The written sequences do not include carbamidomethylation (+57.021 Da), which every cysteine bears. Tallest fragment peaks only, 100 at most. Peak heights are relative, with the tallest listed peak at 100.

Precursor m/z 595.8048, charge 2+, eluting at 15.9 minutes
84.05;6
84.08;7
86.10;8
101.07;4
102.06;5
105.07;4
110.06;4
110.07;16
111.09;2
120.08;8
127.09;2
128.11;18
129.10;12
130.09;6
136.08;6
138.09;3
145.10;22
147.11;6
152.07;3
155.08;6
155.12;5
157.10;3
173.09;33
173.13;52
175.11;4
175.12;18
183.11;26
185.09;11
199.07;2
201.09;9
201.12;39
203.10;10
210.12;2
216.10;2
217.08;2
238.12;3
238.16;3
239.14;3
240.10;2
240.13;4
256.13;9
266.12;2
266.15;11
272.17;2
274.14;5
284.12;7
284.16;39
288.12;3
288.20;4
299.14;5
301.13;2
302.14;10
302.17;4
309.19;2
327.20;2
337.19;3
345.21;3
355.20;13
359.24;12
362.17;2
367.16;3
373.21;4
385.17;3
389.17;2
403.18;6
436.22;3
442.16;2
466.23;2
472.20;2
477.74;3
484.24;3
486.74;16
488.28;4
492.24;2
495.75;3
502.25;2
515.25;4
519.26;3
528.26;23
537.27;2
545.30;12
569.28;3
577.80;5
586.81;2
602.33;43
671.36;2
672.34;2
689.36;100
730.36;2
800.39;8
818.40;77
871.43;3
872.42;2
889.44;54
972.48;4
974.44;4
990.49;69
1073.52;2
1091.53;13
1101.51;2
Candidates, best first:
  VTTAESGGEALR - 99%
Modifications: none; Molecular formula: C48H83N15O20; Calculated mass: 1189.5939 Da; Error: +1.0 ppm; Intensity explained: 77%; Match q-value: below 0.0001; Source protein: Two-component system response regulator GlrR (glrR, A0A6L9JU75); Protein positions: 33-44; Organism: Photorhabdus laumondii; Residues whose order the peaks leave open: none
Fragment annotation:
  84.05 imm(E-H2O)
  86.10 imm(L/I)
  102.06 imm(E)
  145.10 int TA-CO
  155.08 int TA-H2O
  173.09 int TA
  173.13 a2+
  175.11 int TT-CO
  175.12 y1+
  183.11 b2-H2O+
  185.09 int TT-H2O
  199.07 int ES-H2O
  201.09 int AE
  201.12 b2+
  203.10 int TT
  217.08 int ES
  256.13 int TTA-H2O
  274.14 int TTA
  284.12 int TAE-H2O
  284.16 b3-H2O+
  288.12 int AES
  288.20 y2+
  302.14 int TAE
  302.17 b3+
  345.21 a4+
  355.20 b4-H2O+
  359.24 y3+
  373.21 b4+
  389.17 int TAES
  403.18 int TTAE
  484.24 b5-H2O+
  486.74 y10-H2O++
  488.28 y4+
  495.75 y10++
  502.25 b5+
  545.30 y5+
  602.33 y6+
  689.36 y7+
  800.39 y8-H2O+
  818.40 y8+
  871.43 y9-H2O+
  872.42 y9-H2O+ M+1
  889.44 y9+
  972.48 y10-H2O+
  990.49 y10+
  1073.52 y11-H2O+
  1091.53 y11+

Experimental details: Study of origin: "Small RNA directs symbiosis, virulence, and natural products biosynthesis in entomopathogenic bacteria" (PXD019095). The sample was obtained from Photorhabdus laumondii. The digestion used trypsin. Instrument: Q Exactive.